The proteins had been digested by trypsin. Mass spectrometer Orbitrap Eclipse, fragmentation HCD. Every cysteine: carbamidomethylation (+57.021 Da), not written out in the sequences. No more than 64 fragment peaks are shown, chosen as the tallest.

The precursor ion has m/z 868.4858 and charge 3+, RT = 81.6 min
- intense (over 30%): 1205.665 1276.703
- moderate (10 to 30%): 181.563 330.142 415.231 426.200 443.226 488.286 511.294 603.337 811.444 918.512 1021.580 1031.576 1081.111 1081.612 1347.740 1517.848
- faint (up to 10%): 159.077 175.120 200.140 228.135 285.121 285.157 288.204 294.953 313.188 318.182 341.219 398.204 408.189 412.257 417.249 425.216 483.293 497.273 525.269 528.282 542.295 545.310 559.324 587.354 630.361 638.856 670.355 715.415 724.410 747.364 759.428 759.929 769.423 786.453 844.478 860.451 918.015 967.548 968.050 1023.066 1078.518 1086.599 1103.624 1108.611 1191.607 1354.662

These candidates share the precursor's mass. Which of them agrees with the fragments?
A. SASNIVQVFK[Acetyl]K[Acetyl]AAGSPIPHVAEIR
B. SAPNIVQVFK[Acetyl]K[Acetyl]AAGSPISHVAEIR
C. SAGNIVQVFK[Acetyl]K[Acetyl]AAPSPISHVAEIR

The answer is SAGNIVQVFK[Acetyl]K[Acetyl]AAPSPISHVAEIR, option C. In terms of matched b and y ions, the counts are 7 for A, 11 for B and 29 for C.

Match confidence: 90%
Interpreted peaks: b2 = 159.077 | y1 = 175.120 | internal-NI-CO = 200.140 | internal-NI = 228.135 | internal-GNI = 285.157 | y2 = 288.204 | internal-K[Acetyl]AA = 313.188 | internal-FK[Acetyl] = 318.182 | b4 = 330.142 | internal-K[Acetyl]K[Acetyl] = 341.219 | internal-K[Acetyl]K[Acetyl]A = 412.257 | a5 = 415.231 | y3 = 417.249 | b5-H2O = 425.216 | b5-NH3 = 426.200 | b5 = 443.226 | internal-K[Acetyl]K[Acetyl]AA = 483.293 | y4 = 488.286 | y9^2 = 511.294 | b6-NH3 = 525.269 | b6 = 542.295 | internal-QVFK[Acetyl] = 545.310 | internal-FK[Acetyl]K[Acetyl]A = 559.324 | y5 = 587.354 | y11^2 = 603.337 | y12^2 = 638.856 | b7 = 670.355 | y6 = 724.410 | y14^2 = 759.428 | y14^2 isotope = 759.929 | b8 = 769.423 | y7 = 811.444 | y15^2 = 844.478 | y16^2 = 918.015 | y16^2 isotope = 918.512 | y17^2 = 967.548 | y17^2 isotope = 968.050 | y9 = 1021.580 | y18-NH3^2 = 1023.066 | y18^2 = 1031.576 | y19^2 = 1081.111 | y19^2 isotope = 1081.612 | b10 = 1086.599 | y10 = 1108.611 | y11 = 1205.665 | y12 = 1276.703 | y13 = 1347.740 | y14 = 1517.848